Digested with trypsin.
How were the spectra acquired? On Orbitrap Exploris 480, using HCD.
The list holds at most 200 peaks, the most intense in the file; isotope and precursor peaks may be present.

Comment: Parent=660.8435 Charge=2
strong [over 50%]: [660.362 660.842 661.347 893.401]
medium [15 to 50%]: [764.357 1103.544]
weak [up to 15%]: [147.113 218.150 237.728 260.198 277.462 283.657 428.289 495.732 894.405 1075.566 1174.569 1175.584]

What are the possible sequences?
- RLSEYDEPLAK - 99%

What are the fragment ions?
y1 = 147.113, y2 = 218.150, y4 = 428.289, b8²⁺ = 495.732, precursor²⁺ = 660.842, precursor²⁺ 13C = 661.347, b6 = 764.357, b7 = 893.401, b7 13C = 894.405, b9 = 1103.544, b10 = 1174.569

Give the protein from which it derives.
Uncharacterized protein (BV898_04803, A0A1W0X1F8, Hypsibius exemplaris), residues 211 to 221.